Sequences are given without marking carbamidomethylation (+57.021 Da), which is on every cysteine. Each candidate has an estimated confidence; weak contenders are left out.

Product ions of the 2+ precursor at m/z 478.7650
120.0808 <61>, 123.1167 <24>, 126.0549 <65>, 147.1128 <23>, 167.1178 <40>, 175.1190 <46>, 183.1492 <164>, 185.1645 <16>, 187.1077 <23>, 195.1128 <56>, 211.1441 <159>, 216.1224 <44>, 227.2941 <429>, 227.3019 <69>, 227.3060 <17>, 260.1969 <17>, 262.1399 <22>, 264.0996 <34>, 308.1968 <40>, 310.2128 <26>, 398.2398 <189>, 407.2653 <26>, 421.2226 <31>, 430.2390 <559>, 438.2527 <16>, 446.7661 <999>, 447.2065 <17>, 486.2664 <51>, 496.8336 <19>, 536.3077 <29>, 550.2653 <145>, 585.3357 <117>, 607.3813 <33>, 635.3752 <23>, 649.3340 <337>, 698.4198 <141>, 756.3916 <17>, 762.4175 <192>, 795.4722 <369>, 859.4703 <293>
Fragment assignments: {"175.1190": "y1 +R", "421.2226": "y3 +VM(+15.99)", "550.2653": "y4 +E", "649.3340": "y5 +V", "762.4175": "y6 +L", "859.4703": "y7 +P", "430.2390": "y7(2+)", "195.1128": "b2 +PP", "308.1968": "b3 +L", "407.2653": "b4 +V", "536.3077": "b5 +E", "635.3752": "b6 +V", "486.2664": "y4-CH4SO", "585.3357": "y5-CH4SO", "698.4198": "y6-CH4SO", "795.4722": "y7-CH4SO", "398.2398": "y7-CH4SO(2+)", "167.1178": "a2", "607.3813": "a6", "446.7661": "prec-CH4SO(2+)", "310.2128": "int(PLV)"}
Proposed sequence: PPLVEVM(+15.99)R [0.99]
PTMs: oxidation on M7; Theoretical neutral mass: 955.5161 Da; Mass error: -0.7 ppm; Intensity explained: 75%; Backbone bonds with an ion: 7 of 7; Neutral mass: 955.515 Da; Cleavage: one end was not made by the enzyme; Order taken from the database: none

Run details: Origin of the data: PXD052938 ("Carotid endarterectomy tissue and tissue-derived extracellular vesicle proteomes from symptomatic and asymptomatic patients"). Biological source: Homo sapiens. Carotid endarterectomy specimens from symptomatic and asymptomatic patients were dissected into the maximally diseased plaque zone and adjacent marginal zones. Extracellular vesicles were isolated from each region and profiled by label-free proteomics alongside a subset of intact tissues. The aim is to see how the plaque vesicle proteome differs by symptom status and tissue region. Protein cleavage by trypsin. Acquisition details: instrument Orbitrap Exploris 480, fragmentation HCD.